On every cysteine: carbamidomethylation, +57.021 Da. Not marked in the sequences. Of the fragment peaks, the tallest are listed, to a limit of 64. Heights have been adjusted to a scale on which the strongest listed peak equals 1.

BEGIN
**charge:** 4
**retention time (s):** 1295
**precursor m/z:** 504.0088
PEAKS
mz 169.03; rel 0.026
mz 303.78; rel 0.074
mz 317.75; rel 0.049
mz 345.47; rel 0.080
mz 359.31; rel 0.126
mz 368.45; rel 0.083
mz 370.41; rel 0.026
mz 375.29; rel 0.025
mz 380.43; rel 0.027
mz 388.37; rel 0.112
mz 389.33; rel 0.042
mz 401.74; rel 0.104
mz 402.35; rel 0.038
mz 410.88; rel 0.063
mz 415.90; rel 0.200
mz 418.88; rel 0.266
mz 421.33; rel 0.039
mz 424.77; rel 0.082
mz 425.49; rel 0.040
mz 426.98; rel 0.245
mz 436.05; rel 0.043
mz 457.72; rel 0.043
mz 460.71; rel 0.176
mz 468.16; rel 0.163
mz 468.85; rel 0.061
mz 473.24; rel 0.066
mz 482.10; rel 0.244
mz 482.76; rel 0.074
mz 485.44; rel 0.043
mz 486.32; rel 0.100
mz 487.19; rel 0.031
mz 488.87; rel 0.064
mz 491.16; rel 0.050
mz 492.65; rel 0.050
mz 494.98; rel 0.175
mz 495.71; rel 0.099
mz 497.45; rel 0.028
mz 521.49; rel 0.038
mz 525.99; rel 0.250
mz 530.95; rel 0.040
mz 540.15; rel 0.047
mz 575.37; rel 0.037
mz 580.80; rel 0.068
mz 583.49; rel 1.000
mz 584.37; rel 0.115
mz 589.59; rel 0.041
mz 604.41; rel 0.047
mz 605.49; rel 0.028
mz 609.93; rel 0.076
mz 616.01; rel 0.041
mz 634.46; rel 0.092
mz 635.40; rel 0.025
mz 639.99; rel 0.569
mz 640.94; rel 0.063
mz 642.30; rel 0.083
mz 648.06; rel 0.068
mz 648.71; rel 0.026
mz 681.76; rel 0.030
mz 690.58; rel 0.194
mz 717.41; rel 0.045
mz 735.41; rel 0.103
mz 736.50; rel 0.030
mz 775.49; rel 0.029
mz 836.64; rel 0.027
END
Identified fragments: 836.64 = y(7); 418.88 = y(7)++; 525.99 = y(9)++; 583.49 = y(10)++; 639.99 = y(11)++; 690.58 = y(12)++; 460.71 = y(12)+++; 521.49 = b(6); 634.46 = b(7); 735.41 = b(8); 368.45 = b(8)++; 424.77 = b(9)++; 589.59 = b(12)++; 375.29 = b(4)-H2O; 415.90 = b(9)-H2O++; 635.40 = b(7) M+1; 736.50 = b(8) M+1
Candidates, best first:
* APSHGALTLDDVPHQEAVR (99%)
Molecular formula: C86H137N27O29
Theoretical neutral mass: 2012.0076 Da
Precursor error: -0.7 ppm
Explained intensity: 49%
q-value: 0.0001
Species: Trypanosoma brucei
Observed mass: 2012.006 Da

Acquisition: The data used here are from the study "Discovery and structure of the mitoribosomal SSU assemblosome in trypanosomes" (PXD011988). Taxon: Trypanosoma brucei brucei TREU927. Recorded for this sample: strain: TREU927; material: affinity-purified mitoribosomal small subunit assembly intermediate. Protease: trypsin. Note that the instrument was LTQ Orbitrap Elite. Low-resolution MS/MS; allow 0.5 m/z on fragment masses.